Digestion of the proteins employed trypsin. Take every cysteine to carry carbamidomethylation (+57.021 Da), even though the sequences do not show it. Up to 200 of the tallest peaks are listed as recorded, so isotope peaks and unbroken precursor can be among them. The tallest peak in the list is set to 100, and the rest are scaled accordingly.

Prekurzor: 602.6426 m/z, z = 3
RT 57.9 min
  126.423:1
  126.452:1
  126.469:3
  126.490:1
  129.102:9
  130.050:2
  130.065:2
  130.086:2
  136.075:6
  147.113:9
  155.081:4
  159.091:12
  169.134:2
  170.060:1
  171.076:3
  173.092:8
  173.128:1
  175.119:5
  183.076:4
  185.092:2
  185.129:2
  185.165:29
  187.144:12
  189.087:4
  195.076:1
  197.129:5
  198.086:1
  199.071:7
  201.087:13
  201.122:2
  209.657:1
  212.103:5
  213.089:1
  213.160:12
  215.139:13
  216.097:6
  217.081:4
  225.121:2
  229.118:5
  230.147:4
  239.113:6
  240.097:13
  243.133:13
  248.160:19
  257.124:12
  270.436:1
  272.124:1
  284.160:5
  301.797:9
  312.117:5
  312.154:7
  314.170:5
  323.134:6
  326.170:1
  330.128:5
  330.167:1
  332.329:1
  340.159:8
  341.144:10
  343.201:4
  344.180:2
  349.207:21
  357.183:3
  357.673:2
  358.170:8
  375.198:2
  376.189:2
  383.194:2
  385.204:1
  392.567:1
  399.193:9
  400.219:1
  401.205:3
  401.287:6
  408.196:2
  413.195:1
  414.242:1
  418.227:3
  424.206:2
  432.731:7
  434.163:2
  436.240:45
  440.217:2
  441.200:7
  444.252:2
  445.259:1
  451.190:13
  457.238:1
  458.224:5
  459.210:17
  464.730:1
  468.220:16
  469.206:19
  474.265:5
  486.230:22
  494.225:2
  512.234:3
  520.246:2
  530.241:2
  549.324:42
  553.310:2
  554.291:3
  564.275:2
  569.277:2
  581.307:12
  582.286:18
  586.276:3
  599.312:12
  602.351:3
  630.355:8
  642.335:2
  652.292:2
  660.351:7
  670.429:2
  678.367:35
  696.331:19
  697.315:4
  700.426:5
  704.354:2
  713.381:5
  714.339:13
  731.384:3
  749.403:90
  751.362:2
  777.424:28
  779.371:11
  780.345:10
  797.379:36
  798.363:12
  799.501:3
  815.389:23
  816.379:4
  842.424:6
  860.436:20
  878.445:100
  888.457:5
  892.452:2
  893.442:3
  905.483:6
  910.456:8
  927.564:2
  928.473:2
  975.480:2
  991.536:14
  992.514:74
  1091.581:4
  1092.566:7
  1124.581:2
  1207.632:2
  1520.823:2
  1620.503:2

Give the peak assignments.
129.102 y1-H2O, 130.086 y1-NH3, 147.113 y1, 171.076 int ST-H2O, 173.092 int EA-CO, 173.128 int LS-CO, 183.076 int EA-H2O, 187.144 int TL-CO, 189.087 int ST, 197.129 int TL-H2O, 199.071 int DT-H2O, 201.087 int EA, 201.122 int LS, 215.139 int TL, 217.081 int DT, 225.121 int LE-H2O, 229.118 int ID, 230.147 y2-H2O, 239.113 b2-H2O, 240.097 b2-NH3, 243.133 int LE, 248.160 y2, 257.124 b2, 312.117 int EAE-H2O, 312.154 int IDT-H2O, 314.170 int LEA, 326.170 int TLE-H2O, 330.128 int EAE, 330.167 int IDT, 340.159 b3-H2O, 341.144 b3-NH3, 344.180 int TLE, 349.207 y3, 358.170 b3, 401.205 int AELS, 418.227 y4-H2O, 436.240 y4, 458.224 int TQID, 459.210 int DTLE, 468.220 b4-H2O, 469.206 b4-NH3, 486.230 b4, 549.324 y5, 581.307 b5-H2O, 582.286 b5-NH3, 599.312 b5, 660.351 y6-H2O, 678.367 y6, 696.331 b6-H2O, 697.315 b6-NH3, 714.339 b6, 731.384 y7-H2O, 749.403 y7, 797.379 b7-H2O, 798.363 b7-NH3, 815.389 b7, 860.436 y8-H2O, 878.445 y8, 910.456 b8-H2O, 928.473 b8, 991.536 y9, 1092.566 y10

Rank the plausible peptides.
QQTQIDTLEAELSTTK - 99%

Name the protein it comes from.
Nucleoprotein TPR/MLP1 domain-containing protein (SMACR_00642, A0A8S8ZY40), residues 841 to 856.